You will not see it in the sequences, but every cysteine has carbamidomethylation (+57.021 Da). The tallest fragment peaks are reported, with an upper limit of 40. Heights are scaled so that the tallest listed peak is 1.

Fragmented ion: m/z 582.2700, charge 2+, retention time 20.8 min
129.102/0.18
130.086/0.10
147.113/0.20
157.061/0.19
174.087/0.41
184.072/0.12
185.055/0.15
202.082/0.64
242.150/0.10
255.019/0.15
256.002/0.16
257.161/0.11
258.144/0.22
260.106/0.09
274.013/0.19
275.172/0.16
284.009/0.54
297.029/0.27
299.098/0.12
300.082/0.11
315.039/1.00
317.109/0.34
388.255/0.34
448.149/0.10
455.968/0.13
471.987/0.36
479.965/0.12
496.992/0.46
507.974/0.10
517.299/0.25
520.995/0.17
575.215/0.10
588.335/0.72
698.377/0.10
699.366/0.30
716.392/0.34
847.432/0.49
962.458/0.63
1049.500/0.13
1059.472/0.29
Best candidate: NSDMQAELQK, confident, 99%
PTMs: none
Theoretical neutral mass: 1162.5288 Da
Bonds covered: 9 of 9
Protein's organism: Homo sapiens
Neutral mass: 1162.525 Da
Identified fragments: 129.102 [y1-H2O] | 130.086 [y1-NH3] | 147.113 [y1] | 174.087 [a2] | 184.072 [b2-H2O] | 185.055 [b2-NH3] | 202.082 [b2] | 242.150 [internal-LQ] | 257.161 [y2-H2O] | 258.144 [y2-NH3] | 260.106 [internal-MQ] | 275.172 [y2] | 299.098 [b3-H2O] | 300.082 [b3-NH3] | 317.109 [b3] | 388.255 [y3] | 448.149 [b4] | 517.299 [y4] | 588.335 [y5] | 698.377 [y6-H2O] | 699.366 [y6-NH3] | 716.392 [y6] | 847.432 [y7] | 962.458 [y8] | 1049.500 [y9]

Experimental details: Sample organism: Homo sapiens. The fragments were produced by HCD.